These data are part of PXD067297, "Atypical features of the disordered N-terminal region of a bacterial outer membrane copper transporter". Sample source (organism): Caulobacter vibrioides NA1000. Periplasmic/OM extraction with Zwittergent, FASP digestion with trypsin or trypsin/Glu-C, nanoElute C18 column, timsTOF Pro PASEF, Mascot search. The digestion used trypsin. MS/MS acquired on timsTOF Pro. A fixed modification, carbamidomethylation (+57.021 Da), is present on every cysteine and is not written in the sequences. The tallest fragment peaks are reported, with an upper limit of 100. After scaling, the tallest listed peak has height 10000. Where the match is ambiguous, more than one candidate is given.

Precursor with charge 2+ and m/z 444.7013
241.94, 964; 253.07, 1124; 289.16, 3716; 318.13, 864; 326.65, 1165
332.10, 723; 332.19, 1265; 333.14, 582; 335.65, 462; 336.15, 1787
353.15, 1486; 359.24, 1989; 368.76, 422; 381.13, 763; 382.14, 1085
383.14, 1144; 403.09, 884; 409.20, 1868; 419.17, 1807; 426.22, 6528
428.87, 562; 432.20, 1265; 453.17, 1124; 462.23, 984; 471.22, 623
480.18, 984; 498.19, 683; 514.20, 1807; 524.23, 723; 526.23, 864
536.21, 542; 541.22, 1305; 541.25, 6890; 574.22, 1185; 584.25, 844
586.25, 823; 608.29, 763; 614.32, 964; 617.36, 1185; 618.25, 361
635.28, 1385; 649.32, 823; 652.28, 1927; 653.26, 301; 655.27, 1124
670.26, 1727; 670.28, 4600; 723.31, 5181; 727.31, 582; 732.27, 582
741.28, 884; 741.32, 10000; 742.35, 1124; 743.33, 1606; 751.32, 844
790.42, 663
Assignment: FAEDHNR
Confidence: 0.99
Molecular formula: C37H53N13O13 | Calculated monoisotopic mass: 887.3886 Da | Bonds covered: 5 of 6 | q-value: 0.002 | Protein: DNA ligase (ligA, B8H5Y7) | Termini: one end was not made by the enzyme | Stretches of unproven order: N6-R7
Peak annotations: 289.16: y2, 326.65: y5-H2O^2+, 335.65: y5^2+, 409.20: y3-NH3, 426.22: y3, 453.17: int AEDH, 524.23: y4-NH3, 541.25: y4, 652.28: y5-H2O, 653.26: y5-NH3, 670.28: y5, 723.31: y6-H2O, 741.32: y6